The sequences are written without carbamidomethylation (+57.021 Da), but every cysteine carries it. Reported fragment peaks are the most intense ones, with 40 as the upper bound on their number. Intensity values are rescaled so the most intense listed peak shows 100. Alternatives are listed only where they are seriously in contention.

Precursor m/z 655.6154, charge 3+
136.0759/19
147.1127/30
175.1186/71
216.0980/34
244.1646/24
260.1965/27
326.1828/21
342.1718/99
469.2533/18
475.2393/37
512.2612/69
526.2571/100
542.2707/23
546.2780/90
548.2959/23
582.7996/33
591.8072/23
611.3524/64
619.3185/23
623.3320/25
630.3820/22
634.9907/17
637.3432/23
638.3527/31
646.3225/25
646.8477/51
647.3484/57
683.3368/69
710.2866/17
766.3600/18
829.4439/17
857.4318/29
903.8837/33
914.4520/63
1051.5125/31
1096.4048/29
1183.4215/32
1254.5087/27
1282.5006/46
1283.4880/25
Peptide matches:
#1 SACDFREDDSVHAYHR (firm, 99%)
Chemical formula: C81H117N27O29S
Calculated mass: 1963.8231 Da
Share of listed intensity explained: 39%
Bond coverage: 8 of 15
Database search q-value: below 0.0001
Source protein: Endonuclease G, mitochondrial (Endog, O08600)
Organism: Mus musculus
Fragment ions: 136.0759 is imm(Y), 175.1186 is y1, 342.1718 is y5++, 475.2393 is y3, 546.2780 is y4, 683.3368 is y5, 710.2866 is b12++, 766.3600 is y12++, 903.8837 is y14++, 1096.4048 is b9, 1183.4215 is b10, 1254.5087 is a11, 1282.5006 is b11

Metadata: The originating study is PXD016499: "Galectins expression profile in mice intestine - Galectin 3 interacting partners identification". Species sampled: Mus musculus. Jejunum enterocyte lysates (Triton X-100/NP40); lactose-agarose pull-down with on-bead trypsin/LysC digestion, or Gal3-His Ni-NTA pull-down, SDS-PAGE band, in-gel digestion, StageTip desalting; nanoLC-MS/MS on Q Exactive HF-X or Orbitrap Fusion. Sample details: strain: C57BL/6; material: jejunum enterocytes. Digestion of the proteins employed trypsin. Precursor fragmentation: HCD.